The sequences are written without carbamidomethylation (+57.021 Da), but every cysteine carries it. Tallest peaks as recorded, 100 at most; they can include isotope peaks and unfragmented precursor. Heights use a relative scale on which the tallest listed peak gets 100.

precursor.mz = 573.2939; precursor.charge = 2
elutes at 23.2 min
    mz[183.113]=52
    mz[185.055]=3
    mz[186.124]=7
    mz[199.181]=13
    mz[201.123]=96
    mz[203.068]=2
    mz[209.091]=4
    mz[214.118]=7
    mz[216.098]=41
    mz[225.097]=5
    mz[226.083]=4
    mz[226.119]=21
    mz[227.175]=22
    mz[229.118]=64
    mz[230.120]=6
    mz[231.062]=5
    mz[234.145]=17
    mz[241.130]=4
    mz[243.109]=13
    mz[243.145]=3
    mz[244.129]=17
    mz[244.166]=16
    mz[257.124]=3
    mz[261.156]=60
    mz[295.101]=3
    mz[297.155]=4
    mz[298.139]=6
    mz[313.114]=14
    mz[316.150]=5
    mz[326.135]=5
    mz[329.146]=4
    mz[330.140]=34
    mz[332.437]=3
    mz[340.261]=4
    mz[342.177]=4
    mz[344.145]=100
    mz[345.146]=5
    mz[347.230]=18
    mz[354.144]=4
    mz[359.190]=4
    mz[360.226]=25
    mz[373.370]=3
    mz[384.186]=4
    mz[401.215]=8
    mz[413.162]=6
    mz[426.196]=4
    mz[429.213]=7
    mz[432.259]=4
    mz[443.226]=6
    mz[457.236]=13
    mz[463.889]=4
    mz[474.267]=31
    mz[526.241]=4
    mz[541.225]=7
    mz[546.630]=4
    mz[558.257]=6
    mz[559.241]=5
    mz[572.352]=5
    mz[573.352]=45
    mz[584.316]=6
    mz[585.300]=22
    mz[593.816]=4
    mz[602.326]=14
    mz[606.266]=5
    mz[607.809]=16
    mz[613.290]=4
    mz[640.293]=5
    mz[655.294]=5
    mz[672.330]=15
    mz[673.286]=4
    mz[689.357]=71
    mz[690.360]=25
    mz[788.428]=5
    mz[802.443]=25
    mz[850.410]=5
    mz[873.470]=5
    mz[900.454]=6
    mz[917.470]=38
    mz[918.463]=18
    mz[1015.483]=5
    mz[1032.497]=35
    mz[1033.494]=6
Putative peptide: LDDLSQNVNK
Confidence: very high, 99%
Modifications: none; Elemental formula: C47H80N14O19; Error: +0.7 ppm; Intensity explained: 63%; Cleavages seen: 8 of 9; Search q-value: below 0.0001; Measured neutral mass: 1144.573 Da; Residues the ladder does not order: N9-K10
Identified fragments: b3 = 344.145 | a2 = 201.123 | y6 = 689.357 | b2 = 229.118 | y2 = 261.156 | int(SQ) = 216.098 | y8 = 917.470 | y9 = 1032.497 | int(SQN) = 330.140 | y4 = 474.267 | y3 = 360.226 | y7 = 802.443 | y6 13C = 690.360 | y5-NH3 = 585.300 | y2-NH3 = 244.129 | y5 = 602.326 | int(QN) = 243.109 | int(SQNV) = 429.213 | int(NV) = 214.118 | int(NV-CO) = 186.124 | y9 13C = 1033.494 | int(LSQN) = 443.226 | b2 13C = 230.120 | b6-NH3 = 655.294 | int(DD) = 231.062 | b3-H2O = 326.135 | b3 13C = 345.146 | a3 = 316.150 | int(QNV) = 342.177 | y2-H2O = 243.145 | int(DD-CO) = 203.068

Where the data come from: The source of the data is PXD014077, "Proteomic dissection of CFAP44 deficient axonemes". Taxon: Leishmania mexicana MHOM/GT/2001/U1103. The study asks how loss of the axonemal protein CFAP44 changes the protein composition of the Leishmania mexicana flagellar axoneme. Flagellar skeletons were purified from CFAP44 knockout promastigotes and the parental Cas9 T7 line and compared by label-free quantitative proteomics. Sample conditions: strain: MHOM/GT/2001/U1103 Cas9 T7; material: flagellar skeletons (axonemes) of promastigotes; genotype: parental (Cas9 T7); extract: detergent- and salt-insoluble flagellar skeleton fraction. Protease used: trypsin. Measured on Q Exactive (HCD).